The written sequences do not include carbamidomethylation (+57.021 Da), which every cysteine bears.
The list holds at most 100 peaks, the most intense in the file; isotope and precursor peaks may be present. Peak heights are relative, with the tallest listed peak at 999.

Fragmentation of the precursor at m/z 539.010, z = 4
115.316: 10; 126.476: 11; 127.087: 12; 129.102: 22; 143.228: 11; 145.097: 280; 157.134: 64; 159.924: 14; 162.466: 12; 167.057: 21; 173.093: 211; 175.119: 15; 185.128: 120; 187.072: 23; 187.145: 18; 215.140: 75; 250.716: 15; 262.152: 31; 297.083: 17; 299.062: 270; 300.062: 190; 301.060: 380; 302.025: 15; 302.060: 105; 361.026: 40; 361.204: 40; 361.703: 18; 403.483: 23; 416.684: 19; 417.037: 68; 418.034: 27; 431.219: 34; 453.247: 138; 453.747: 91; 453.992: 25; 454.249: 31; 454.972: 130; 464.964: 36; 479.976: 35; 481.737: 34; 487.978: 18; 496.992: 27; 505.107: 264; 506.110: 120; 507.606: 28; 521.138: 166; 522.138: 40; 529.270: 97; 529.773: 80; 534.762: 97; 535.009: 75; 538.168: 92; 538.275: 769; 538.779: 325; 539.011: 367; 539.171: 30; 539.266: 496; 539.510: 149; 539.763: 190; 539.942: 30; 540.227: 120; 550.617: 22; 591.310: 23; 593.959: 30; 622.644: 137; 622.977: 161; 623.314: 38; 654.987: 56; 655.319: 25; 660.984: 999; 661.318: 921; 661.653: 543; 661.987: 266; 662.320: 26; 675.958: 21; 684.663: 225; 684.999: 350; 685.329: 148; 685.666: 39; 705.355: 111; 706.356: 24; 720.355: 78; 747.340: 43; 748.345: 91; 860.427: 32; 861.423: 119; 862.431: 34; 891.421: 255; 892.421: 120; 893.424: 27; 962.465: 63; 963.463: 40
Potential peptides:
- TADSQ(+0.98)ETKESQKVELSESR - possible, 50%
- TADSQETKESQ(+0.98)KVELSESR - possible, 45%
Protein: DNA replication licensing factor MCM3 (MCM3, P25205) | Position in protein: 725-743 | Protein's organism: Homo sapiens | Precursor neutral mass: 2152.011 Da
Annotation, assuming the first: 145.097 = a2 | 173.093 = b2 | 175.119 = y1 | 262.152 = y2 | 431.219 = y11^3+ | 507.606 = y13^3+ | 539.011 = precursor^4+ | 539.266 = precursor^4+ M+1 | 550.617 = y14^3+ | 591.310 = y5 | 622.644 = y16^3+ | 622.977 = y16^3+ M+1 | 623.314 = y16^3+ M+2 | 660.984 = y17^3+ | 661.318 = y17^3+ M+1 | 661.653 = y17^3+ M+2 | 661.987 = y17^3+ M+3 | 684.663 = y18^3+ | 684.999 = y18^3+ M+1 | 685.329 = y18^3+ M+2 | 685.666 = y18^3+ M+3 | 720.355 = y6

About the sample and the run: The sample under study is from Homo sapiens. The proteins underwent trypsin digestion. Fragmentation type: HCD.